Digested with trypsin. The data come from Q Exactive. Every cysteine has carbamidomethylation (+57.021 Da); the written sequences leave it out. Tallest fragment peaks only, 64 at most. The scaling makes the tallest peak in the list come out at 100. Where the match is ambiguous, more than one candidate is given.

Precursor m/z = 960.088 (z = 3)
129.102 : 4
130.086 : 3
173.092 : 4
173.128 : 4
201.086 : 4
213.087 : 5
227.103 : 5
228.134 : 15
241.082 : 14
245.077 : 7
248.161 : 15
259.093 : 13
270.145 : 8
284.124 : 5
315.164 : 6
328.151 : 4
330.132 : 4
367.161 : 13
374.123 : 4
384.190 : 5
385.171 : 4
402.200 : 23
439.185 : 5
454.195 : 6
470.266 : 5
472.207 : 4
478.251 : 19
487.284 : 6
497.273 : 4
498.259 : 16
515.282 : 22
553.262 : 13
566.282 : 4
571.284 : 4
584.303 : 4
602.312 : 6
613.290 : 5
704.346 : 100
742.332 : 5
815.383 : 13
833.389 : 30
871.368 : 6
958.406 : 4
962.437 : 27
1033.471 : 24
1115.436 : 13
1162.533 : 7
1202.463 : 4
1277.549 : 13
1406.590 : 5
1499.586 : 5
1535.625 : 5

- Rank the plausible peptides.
  SSLNISPDATVEEEEDEAEEPETETK, probability 99%

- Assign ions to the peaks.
  y1-H2O = 129.102 | y1-NH3 = 130.086 | internal AT = 173.092 | internal EA = 201.086 | internal PD = 213.087 | internal EP = 227.103 | internal LN = 228.134 | internal EE-H2O = 241.082 | internal ED = 245.077 | y2 = 248.161 | internal EE = 259.093 | b3-H2O = 270.145 | internal PDA = 284.124 | internal SLN = 315.164 | internal PET = 328.151 | internal EAE = 330.132 | internal EED = 374.123 | b4-H2O = 384.190 | b4-NH3 = 385.171 | b4 = 402.200 | y4 = 478.251 | b5-H2O = 497.273 | b5-NH3 = 498.259 | b5 = 515.282 | b6-H2O = 584.303 | b6 = 602.312 | y6 = 704.346 | y7-H2O = 815.383 | y7 = 833.389 | y8 = 962.437 | y9 = 1033.471 | y11 = 1277.549 | y12 = 1406.590 | y13 = 1535.625